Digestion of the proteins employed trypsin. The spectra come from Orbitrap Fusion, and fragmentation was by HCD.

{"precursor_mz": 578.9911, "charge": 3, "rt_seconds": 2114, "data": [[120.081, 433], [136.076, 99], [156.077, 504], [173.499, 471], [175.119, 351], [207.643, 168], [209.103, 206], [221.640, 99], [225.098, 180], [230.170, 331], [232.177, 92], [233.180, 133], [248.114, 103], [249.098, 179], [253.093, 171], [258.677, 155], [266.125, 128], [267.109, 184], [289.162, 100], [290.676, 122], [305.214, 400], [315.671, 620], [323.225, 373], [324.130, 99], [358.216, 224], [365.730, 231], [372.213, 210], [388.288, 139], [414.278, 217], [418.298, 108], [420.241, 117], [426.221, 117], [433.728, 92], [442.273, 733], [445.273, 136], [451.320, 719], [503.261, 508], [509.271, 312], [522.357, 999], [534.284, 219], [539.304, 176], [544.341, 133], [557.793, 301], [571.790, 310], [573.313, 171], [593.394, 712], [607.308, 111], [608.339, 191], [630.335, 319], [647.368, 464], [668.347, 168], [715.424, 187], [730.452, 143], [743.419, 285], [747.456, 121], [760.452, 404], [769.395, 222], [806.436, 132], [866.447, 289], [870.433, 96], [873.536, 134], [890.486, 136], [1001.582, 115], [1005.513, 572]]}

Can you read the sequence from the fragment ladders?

The 3+ precursor ion, m/z 578.9911, has neutral mass 1733.951 Da.

From the C-terminus, the y series, with water plus one proton (19.018) as its origin:
y1 451.320: +432.302 = K(+304.21)
y2 522.357: +71.037 = A
y3 593.394: +71.037 = A
y4 730.452: +137.058 = H
From the end of the y ladder to the whole peptide (MH+): 1004.51 = a stretch of undetermined residues

The b series is read from the N-terminus and starts from a proton (1.007):
b1 442.273: +441.266 = H with the terminal +304.21
b2 573.313: +131.040 = M
b3 630.335: +57.022 = G
b4 743.419: +113.084 = L/I
b5 890.486: +147.067 = F
b6 1005.513: +115.027 = D

Calculated mass 1733.953 Da; matched peptide (+304.21)-HMGLFDHAAK(+304.21). Note that the steps do not separate L from I.

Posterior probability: 0.99
Peak labels: y1+ +K(+304.21) = 451.32; y2+ +A = 522.36; y3+ +A = 593.39; y4+ +H = 730.45; y4++ = 365.73; b1+ +(+304.21)-H = 442.27; b1++ = 221.64; b2+ +M = 573.31; b3+ +G = 630.34; b3++ = 315.67; b4+ +L = 743.42; b4++ = 372.21; b5+ +F = 890.49; b6+ +D = 1005.51; b6++ = 503.26; b7++ +H = 571.79; b8++ +A = 607.31; a1+ = 414.28; a4+ = 715.42; internal HA = 209.10; internal DH-CO = 225.10; internal DH = 253.09; internal DHA = 324.13; F immonium = 120.08; whole tag = 305.21